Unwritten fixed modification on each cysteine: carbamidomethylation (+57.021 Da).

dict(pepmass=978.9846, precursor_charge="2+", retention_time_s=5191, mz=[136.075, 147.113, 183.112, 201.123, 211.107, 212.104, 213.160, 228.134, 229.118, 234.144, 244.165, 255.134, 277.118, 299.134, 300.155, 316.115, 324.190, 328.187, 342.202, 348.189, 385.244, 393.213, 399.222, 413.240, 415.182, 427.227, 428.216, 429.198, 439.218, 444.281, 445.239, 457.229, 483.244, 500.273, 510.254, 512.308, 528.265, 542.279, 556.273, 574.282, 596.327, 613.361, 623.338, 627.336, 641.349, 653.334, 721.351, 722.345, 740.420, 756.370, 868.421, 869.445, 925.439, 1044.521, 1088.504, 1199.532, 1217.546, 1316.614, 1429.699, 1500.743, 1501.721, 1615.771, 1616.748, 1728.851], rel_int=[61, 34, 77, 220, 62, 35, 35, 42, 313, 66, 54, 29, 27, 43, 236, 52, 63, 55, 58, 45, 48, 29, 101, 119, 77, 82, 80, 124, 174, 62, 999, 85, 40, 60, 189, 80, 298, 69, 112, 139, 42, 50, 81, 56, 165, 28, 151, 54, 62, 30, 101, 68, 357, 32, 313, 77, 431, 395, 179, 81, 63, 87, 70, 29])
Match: EVLDALVEYGFFEPNSK
Chance of being right: 0.99
Modified residues: none
Precursor error: +1.5 ppm
Intensity explained: 83%
Cleavages seen: 15 of 16
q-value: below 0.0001
From protein: Glutamate decarboxylase (A0A7M7G2G6)
Observed mass: 1955.955 Da
Explained peaks: 147.113 -> y1, 234.144 -> y2, 348.189 -> y3, 445.239 -> y4, 574.282 -> y5, 721.351 -> y6, 868.421 -> y7, 925.439 -> y8, 1088.504 -> y9, 1217.546 -> y10, 1316.614 -> y11, 1429.699 -> y12, 1500.743 -> y13, 1615.771 -> y14, 1728.851 -> y15, 229.118 -> b2, 342.202 -> b3, 457.229 -> b4, 528.265 -> b5, 641.349 -> b6, 740.420 -> b7, 427.227 -> y4-H2O, 428.216 -> y4-NH3, 556.273 -> y5-H2O, 1199.532 -> y10-H2O, 211.107 -> b2-H2O, 324.190 -> b3-H2O, 439.218 -> b4-H2O, 510.254 -> b5-H2O, 623.338 -> b6-H2O, 201.123 -> a2, 500.273 -> a5, 212.104 -> int(PN), 213.160 -> int(VL), 277.118 -> int(FE), 299.134 -> int(PNS), 300.155 -> int(LDA), 328.187 -> int(VLD), 399.222 -> int(VLDA), 413.240 -> int(LDAL), 136.075 -> imm. Y

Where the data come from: Organism of origin: Nasonia vitripennis. Proteins were proteolysed with trypsin. MS used: Q Exactive HF.